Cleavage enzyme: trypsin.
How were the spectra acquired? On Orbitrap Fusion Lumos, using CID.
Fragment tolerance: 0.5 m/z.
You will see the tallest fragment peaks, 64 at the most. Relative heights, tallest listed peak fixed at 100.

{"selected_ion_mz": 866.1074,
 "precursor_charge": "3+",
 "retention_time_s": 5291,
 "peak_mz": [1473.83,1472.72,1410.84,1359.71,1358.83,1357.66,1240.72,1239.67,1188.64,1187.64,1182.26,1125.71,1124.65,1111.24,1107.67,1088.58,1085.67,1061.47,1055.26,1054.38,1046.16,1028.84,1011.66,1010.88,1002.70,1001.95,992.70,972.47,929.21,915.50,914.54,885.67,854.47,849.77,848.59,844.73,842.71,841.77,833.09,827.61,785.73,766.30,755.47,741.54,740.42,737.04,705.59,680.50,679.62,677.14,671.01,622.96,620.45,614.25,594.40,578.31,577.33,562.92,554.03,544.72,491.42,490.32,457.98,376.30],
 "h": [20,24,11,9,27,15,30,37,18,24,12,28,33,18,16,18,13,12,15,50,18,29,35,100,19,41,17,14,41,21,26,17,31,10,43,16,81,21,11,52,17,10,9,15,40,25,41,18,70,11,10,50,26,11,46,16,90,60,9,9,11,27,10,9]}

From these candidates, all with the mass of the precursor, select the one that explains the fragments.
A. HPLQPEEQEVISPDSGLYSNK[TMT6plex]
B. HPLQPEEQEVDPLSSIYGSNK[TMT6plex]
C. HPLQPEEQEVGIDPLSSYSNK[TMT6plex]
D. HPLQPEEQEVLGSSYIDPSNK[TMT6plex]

C
b and y ion matches: 15 for A, 13 for B, 30 for C and 18 for D.

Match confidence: 0.99
Ion assignments: 376.30 -> y1; 490.32 -> y2; 577.33 -> y3; 740.42 -> y4; 827.61 -> y5; 914.54 -> y6; 457.98 -> y6++; 1124.65 -> y8; 562.92 -> y8++; 1239.67 -> y9; 620.45 -> y9++; 677.14 -> y10++; 705.59 -> y11++; 1061.47 -> y17++; 1088.58 -> b9; 544.72 -> b9++; 1187.64 -> b10; 594.40 -> b10++; 622.96 -> b11++; 1357.66 -> b12; 679.62 -> b12++; 1472.72 -> b13; 737.04 -> b13++; 785.73 -> b14++; 885.67 -> b16++; 929.21 -> b17++; 1010.88 -> b18++; 1054.38 -> b19++; 1111.24 -> b20++; 833.09 -> b15-H2O++; 491.42 -> y2 isotope; 578.31 -> y3 isotope; 741.54 -> y4 isotope; 1125.71 -> y8 isotope; 1188.64 -> b10 isotope; 1240.72 -> y9 isotope; 1473.83 -> b13 isotope